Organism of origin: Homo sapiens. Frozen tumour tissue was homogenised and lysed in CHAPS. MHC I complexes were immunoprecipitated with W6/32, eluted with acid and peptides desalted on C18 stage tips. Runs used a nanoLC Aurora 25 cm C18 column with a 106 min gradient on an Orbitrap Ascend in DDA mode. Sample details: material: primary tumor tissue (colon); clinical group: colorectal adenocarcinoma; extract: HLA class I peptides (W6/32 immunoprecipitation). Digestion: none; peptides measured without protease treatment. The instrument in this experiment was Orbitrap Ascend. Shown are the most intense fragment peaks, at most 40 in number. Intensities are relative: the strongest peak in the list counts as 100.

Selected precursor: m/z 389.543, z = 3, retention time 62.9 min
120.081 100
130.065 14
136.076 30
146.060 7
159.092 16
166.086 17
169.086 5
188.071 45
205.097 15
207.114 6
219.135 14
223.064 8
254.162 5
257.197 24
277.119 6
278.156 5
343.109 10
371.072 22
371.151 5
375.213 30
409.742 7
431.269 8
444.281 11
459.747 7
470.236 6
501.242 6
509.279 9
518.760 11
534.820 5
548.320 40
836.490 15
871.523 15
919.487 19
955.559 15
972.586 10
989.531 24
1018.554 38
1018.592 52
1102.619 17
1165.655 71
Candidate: ARFPM(+15.99)PRYI
Conf.: 90%
PTMs: oxidation on M5
Intensity explained: 27%
Observed mass: 1165.607 Da
Residues the ladder does not order: A1-R2, P4-M5, P6-I9
Peak assignments:
548.320  y4
470.236  y7(2+)
375.213  b3
120.081  imm(F)
136.076  imm(Y)